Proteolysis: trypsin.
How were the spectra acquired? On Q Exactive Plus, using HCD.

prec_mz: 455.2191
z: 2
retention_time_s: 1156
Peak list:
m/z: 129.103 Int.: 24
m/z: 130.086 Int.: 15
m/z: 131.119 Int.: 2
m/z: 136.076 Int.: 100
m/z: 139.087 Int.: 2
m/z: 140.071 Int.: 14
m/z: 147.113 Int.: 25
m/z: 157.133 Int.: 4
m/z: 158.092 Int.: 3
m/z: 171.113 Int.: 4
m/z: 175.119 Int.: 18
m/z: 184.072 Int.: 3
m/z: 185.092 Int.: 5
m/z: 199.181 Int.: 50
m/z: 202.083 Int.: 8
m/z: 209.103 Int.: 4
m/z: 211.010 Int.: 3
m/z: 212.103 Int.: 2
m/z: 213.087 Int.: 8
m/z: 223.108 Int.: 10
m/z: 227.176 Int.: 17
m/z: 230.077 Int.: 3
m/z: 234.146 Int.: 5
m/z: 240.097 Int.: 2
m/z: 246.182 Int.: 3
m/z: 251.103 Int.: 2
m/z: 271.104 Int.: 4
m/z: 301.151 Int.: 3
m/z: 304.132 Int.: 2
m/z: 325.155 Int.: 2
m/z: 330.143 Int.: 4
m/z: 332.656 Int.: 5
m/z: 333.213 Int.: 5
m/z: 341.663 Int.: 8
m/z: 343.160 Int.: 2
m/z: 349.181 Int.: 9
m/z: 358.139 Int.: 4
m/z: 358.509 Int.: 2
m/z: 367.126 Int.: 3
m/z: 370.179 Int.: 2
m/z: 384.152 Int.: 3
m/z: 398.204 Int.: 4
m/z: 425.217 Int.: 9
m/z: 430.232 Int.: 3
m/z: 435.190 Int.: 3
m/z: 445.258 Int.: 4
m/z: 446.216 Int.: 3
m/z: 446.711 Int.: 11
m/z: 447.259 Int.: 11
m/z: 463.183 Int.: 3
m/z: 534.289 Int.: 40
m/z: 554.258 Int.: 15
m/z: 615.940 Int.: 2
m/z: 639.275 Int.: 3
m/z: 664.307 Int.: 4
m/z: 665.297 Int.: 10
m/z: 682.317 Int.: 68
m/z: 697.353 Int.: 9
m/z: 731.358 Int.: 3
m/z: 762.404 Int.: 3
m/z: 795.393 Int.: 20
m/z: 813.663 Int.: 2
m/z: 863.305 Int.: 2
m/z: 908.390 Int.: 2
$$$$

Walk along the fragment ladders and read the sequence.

Charge 2+ and m/z 455.2191 put the neutral mass of the precursor at 908.424 Da.

y ions in order from the C-terminus, measured from water plus a proton (19.018):
y1 147.113: +128.095 = K
y2 246.182: +99.069 = V
y3 333.213: +87.031 = S
y4 447.259: +114.046 = N
y5 534.289: +87.030 = S
y6 697.353: +163.064 = Y
The last y ion falls 212.08 short of MH+, which corresponds to possibly D + P

The b ions, taken from the N-terminus, build up from a proton (1.007):
b2 213.087: +212.080 = possibly D + P
b4 463.183: +250.096 = possibly S + Y

So far the sequence reads {212.080}YSNSVK, with masses in place of the unread parts.

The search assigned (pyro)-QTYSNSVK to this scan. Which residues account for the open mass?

The gap of 212.080 is (pyro)-QT, calculated 212.080.
The peptide's calculated mass is 908.424 Da.

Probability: 99%
Peak identities: 136.076 -> Y immonium | 534.289 -> y5 | 147.113 -> y1 | 129.103 -> y1-H2O | 130.086 -> y1-NH3 | 446.711 -> prec-NH3^2 | 447.259 -> y4 | 223.108 -> internal YS-CO | 349.181 -> y6^2 | 697.353 -> y6 | 202.083 -> internal SN | 213.087 -> b2 | 185.092 -> a2 | 333.213 -> y3 | 358.139 -> b3-H2O | 246.182 -> y2 | 463.183 -> b4 | 435.190 -> a4 | 184.072 -> internal SN-H2O | 430.232 -> y4-NH3 | 301.151 -> internal NSV | 446.216 -> prec-H2O^2 | 251.103 -> internal YS